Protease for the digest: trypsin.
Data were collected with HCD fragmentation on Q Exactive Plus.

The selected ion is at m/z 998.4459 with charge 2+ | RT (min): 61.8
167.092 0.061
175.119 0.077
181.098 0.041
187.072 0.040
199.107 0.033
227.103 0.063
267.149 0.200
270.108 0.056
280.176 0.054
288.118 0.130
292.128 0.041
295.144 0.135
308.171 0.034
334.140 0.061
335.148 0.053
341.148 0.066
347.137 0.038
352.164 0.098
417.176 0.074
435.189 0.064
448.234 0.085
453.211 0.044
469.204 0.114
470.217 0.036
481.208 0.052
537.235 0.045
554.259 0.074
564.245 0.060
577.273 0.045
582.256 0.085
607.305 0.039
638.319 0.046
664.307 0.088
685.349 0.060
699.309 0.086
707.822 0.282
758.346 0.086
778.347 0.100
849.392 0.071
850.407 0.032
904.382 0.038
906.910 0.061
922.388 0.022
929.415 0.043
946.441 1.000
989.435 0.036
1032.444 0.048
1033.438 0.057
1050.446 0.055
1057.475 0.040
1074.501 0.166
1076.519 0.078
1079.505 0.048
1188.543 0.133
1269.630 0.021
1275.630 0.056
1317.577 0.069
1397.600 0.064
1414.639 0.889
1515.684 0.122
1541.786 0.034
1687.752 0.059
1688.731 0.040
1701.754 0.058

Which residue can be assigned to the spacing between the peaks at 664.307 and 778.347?
Subtraction gives 114.040, which matches the residue mass of asparagine (N) (114.043).

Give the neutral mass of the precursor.
By the relation M = (m/z − 1.00728) × 2, M is 1994.877 Da.

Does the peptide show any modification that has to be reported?
Yes, carbamidomethylation on C16.

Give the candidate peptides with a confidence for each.
FFGETPENQPANSELC(+57.02)R [99%]

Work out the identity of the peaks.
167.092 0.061 n/a
175.119 0.077 y1
181.098 0.041 int TP-H2O
187.072 0.040 int GE
199.107 0.033 int TP
227.103 0.063 int PE
267.149 0.200 a2
270.108 0.056 int GET-H2O
280.176 0.054 n/a
288.118 0.130 int GET
292.128 0.041 n/a
295.144 0.135 b2
308.171 0.034 n/a
334.140 0.061 int FGE
335.148 0.053 y2
341.148 0.066 int PEN
347.137 0.038 n/a
352.164 0.098 b3
417.176 0.074 n/a
435.189 0.064 int FGET
448.234 0.085 y3
453.211 0.044 a4
469.204 0.114 int PENQ
470.217 0.036 n/a
481.208 0.052 b4
537.235 0.045 n/a
554.259 0.074 a5
564.245 0.060 b5-H2O
577.273 0.045 y4
582.256 0.085 b5
607.305 0.039 n/a
638.319 0.046 n/a
664.307 0.088 y5
685.349 0.060 n/a
699.309 0.086 y12-NH3++
707.822 0.282 y12++
758.346 0.086 y13++
778.347 0.100 y6
849.392 0.071 y7
850.407 0.032 n/a
904.382 0.038 b8-H2O
906.910 0.061 n/a
922.388 0.022 b8
929.415 0.043 y8-NH3
946.441 1.000 y8
989.435 0.036 precursor-H2O++
1032.444 0.048 b9-H2O
1033.438 0.057 b9-NH3
1050.446 0.055 b9
1057.475 0.040 y9-NH3
1074.501 0.166 y9
1076.519 0.078 n/a
1079.505 0.048 n/a
1188.543 0.133 y10
1269.630 0.021 n/a
1275.630 0.056 n/a
1317.577 0.069 y11
1397.600 0.064 y12-NH3
1414.639 0.889 y12
1515.684 0.122 y13
1541.786 0.034 n/a
1687.752 0.059 n/a
1688.731 0.040 n/a
1701.754 0.058 y15

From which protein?
Pyruvate, phosphate dikinase (P51776, Giardia intestinalis), residues 8 to 24 (other genes whose proteins hold it: 2).

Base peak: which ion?
The peak at m/z 946.441 comes from y8, that is, the last 8 residues (PANSELCR), charge 1+.

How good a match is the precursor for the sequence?
The calculated m/z is 998.4469, so the error is -1.0 ppm.